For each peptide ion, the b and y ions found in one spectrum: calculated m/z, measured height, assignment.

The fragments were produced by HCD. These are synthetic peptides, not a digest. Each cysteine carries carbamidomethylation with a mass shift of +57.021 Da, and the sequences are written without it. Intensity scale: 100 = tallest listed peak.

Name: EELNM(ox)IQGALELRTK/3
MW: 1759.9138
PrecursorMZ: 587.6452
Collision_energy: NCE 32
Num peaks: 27
147.11 3 y1
248.16 7 y2
259.09 36 b2
259.18 3 y4++
323.70 3 y5++
372.18 2 b3
380.24 16 y6++
404.26 15 y3
415.76 7 y7++
444.27 31 y8++
486.22 6 b4
508.30 53 y9++
517.35 42 y4
564.84 55 y10++
633.25 13 b5
638.36 58 y11++
646.39 63 y5
695.38 100 y12++
746.34 2 b6
751.92 52 y13++
757.39 3 b13++
759.47 48 y6
816.44 3 y14++
830.51 16 y7
887.53 99 y8
1015.59 49 y9
1128.67 19 y10

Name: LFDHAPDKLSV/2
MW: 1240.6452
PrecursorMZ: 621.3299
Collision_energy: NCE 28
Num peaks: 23
118.09 10 y1
205.12 82 y2
261.16 20 b2
318.20 10 y3
376.19 15 b3
433.74 29 y8++
446.30 12 y4
462.73 47 b8++
491.25 42 y9++
513.25 46 b4
519.27 88 b9++
561.32 3 y5
562.79 70 b10++
564.79 26 y10++
584.28 100 b5
658.38 86 y6
729.41 52 y7
796.36 33 b7
866.47 21 y8
924.46 46 b8
981.50 19 y9
1037.54 24 b9
1128.57 5 y10

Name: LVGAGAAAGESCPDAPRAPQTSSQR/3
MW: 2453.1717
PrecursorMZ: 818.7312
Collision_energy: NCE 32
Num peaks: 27
175.12 7 y1
213.16 19 b2
270.18 24 b3
341.22 4 b4
398.24 2 b5
469.28 5 b6
540.31 4 b7
564.30 9 y10++
599.82 72 y11++
611.35 2 b8
657.33 2 y12++
705.86 17 y13++
706.35 11 y6
785.87 9 y14++
803.40 4 y7
829.39 35 y15++
874.44 3 y8
893.91 14 y16++
922.42 100 y17++
957.94 89 y18++
993.46 77 y19++
1028.98 21 y20++
1057.49 55 y21++
1093.01 9 y22++
1121.52 69 y23++
1171.05 3 y24++
1198.63 8 y11

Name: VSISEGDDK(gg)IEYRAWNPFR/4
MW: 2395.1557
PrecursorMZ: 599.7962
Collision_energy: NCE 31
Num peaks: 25
175.12 5 y1
187.11 23 b2
210.12 1 y3++
419.24 5 y3
473.75 3 y7++
533.28 3 y4
555.29 22 y8++
570.29 3 y12+++
573.29 5 b6
619.81 39 y9++
627.64 13 y14+++
670.65 6 y15+++
676.35 34 y10++
699.66 54 y16+++
719.36 10 y5
737.36 17 y17+++
766.37 11 y18+++
790.40 3 y6
797.42 14 y11++
854.93 18 y12++
912.44 15 y13++
932.45 4 b15++
940.96 75 y14++
1005.48 24 y15++
1048.99 100 y16++

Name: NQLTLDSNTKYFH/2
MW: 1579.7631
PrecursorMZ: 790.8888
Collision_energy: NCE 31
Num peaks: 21
156.08 60 y1
243.11 100 b2
303.15 12 y2
356.19 32 b3
457.24 13 b4
466.21 11 y3
562.77 2 y9++
594.30 7 y4
613.30 5 y10++
669.84 11 y11++
685.35 2 b6
695.35 5 y5
733.87 2 y12++
809.39 4 y6
896.43 17 y7
1011.45 27 y8
1124.54 20 y9
1225.58 40 y10
1278.63 3 b11
1338.67 18 y11
1425.70 5 b12

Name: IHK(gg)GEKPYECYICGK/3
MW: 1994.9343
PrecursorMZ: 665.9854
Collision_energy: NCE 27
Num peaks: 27
147.11 6 y1
204.13 11 y2
251.15 34 b2
364.16 18 y3
404.23 3 b6++
452.75 3 b7++
477.25 6 y4
493.29 21 b3
534.29 6 b8++
595.25 26 y9++
598.81 8 b9++
640.31 14 y5
659.30 6 y10++
678.82 4 b10++
679.35 12 b5
752.33 26 y12++
760.35 12 b11++
800.34 14 y6
807.45 10 b6
816.90 11 b12++
873.40 100 y13++
896.91 5 b13++
925.42 3 b14++
929.39 14 y7
941.93 10 y14++
1092.45 7 y8
1189.50 20 y9

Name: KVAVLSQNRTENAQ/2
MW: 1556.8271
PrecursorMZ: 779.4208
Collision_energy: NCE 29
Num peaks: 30
147.08 22 y1
218.11 9 y2
228.17 20 b2
299.21 20 b3
332.16 7 y3
398.28 35 b4
461.20 2 y4
511.36 35 b5
549.32 2 b10++
562.25 3 y5
598.39 8 b6
613.85 13 b11++
665.84 2 y12++
670.87 41 b12++
706.39 79 b13++
718.35 8 y6
726.45 8 b7
832.39 25 y7
840.49 4 b8
960.45 22 y8
996.59 4 b9
1047.48 100 y9
1097.64 5 b10
1160.57 86 y10
1226.69 9 b11
1259.63 35 y11
1330.67 63 y12
1340.73 3 b12
1411.77 4 b13
1429.74 12 y13

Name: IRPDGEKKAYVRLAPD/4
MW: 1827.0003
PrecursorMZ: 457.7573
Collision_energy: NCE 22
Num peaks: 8
134.04 2 y1
231.10 15 y2
449.59 7 y12+++
471.94 2 b12+++
482.27 4 b4
509.63 3 b13+++
533.31 100 b14+++
565.66 5 b15+++

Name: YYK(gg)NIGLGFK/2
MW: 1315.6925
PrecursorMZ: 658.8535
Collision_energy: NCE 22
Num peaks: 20
147.11 18 y1
294.18 11 y2
327.13 43 b2
351.20 44 y3
464.29 13 y4
495.79 84 y8++
512.27 2 b8++
521.31 57 y5
569.27 69 b3
577.32 95 y9++
634.39 25 y6
683.31 11 b4
748.44 97 y7
796.40 34 b5
853.42 7 b6
966.50 22 b7
990.57 100 y8
1023.53 6 b8
1153.64 8 y9
1170.59 13 b9

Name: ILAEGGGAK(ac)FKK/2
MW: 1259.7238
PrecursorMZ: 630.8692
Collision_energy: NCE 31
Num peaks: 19
147.11 15 y1
227.18 59 b2
275.21 2 y2
298.21 15 b3
417.75 14 y8++
422.28 7 y3
427.26 2 b4
482.27 12 y9++
517.79 53 y10++
574.33 34 y11++
592.38 6 y4
663.42 2 y5
720.44 6 y6
777.46 14 y7
834.48 65 y8
963.53 37 y9
1034.56 100 y10
1114.63 5 b11
1147.65 9 y11

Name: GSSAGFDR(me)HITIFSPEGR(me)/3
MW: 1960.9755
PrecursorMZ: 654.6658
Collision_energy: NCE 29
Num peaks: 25
145.06 12 b2
189.13 12 y1
236.63 5 y4++
246.16 19 y2
465.21 40 b9++
472.25 48 y4
521.76 48 b10++
559.28 57 y5
572.28 62 b11++
628.82 29 b12++
670.88 23 y11++
702.36 15 b13++
706.35 91 y6
728.39 20 y12++
745.87 11 b14++
801.92 21 y13++
819.44 47 y7
830.43 100 y14++
865.95 45 y15++
909.47 42 y16++
920.48 90 y8
929.42 29 b9
1033.57 5 y9
1042.51 10 b10
1143.55 4 b11

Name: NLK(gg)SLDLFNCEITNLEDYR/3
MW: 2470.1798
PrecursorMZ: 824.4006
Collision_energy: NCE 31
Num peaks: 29
175.12 7 y1
228.13 11 b2
338.18 42 y2
453.21 11 y3
455.72 2 y7++
470.27 27 b3
512.26 1 y8++
557.30 4 b4
580.31 2 b9++
582.25 27 y4
656.80 2 y10++
660.32 5 b10++
670.39 6 b5
695.34 19 y5
713.82 2 y11++
724.85 2 b11++
785.42 9 b6
809.38 36 y6
831.91 2 b13++
898.50 16 b7
910.43 100 y7
1023.51 43 y8
1045.57 12 b8
1122.53 3 y17++
1152.55 23 y9
1159.61 4 b9
1312.58 10 y10
1426.63 6 y11
1448.68 4 b11